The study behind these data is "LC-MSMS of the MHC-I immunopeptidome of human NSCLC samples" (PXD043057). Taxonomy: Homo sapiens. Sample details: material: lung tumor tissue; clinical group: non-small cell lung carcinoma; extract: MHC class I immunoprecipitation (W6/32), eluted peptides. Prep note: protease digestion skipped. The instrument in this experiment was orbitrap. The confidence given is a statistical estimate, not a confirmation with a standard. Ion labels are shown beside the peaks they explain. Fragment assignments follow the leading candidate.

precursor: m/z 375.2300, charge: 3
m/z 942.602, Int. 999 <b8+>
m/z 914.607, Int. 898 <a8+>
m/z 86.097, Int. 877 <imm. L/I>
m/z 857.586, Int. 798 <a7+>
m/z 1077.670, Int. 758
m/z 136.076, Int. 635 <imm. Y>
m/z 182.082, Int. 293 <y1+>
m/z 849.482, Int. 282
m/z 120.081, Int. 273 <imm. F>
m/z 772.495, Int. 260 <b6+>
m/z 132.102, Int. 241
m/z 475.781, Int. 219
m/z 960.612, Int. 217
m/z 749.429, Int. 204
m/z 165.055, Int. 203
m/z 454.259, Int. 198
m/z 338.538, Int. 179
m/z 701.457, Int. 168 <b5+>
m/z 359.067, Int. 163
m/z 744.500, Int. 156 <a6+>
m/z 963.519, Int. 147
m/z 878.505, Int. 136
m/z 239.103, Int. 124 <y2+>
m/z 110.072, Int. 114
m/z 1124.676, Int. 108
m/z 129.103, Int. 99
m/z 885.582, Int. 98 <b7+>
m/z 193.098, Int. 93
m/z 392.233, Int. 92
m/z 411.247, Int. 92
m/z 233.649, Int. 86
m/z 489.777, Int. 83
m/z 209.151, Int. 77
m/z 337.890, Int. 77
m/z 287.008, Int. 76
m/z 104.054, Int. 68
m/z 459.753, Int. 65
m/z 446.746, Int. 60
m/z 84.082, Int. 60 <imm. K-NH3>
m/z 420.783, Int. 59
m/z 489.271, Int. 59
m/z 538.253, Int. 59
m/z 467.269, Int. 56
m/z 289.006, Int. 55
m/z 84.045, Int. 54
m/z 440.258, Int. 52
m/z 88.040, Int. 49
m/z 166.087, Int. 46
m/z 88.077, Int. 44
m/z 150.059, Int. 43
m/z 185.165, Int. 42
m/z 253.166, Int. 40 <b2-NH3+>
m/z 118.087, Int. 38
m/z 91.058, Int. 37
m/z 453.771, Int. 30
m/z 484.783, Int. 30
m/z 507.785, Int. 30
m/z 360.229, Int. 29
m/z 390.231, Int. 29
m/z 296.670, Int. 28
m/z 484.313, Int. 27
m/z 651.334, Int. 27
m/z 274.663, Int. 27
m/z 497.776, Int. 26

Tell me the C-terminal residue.
Tyrosine, Y.

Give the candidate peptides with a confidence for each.
1) IRFKRAIGY (fairly high)

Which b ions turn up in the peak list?
b5, b6, b7 and b8.

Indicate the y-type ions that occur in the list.
y1 and y2.

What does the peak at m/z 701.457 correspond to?
The signal at m/z 701.457 is annotated b5+: the first 5 residues (IRFKR), charge 1+.

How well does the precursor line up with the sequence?
Error in ppm: +1.8 (calculated m/z 375.2293).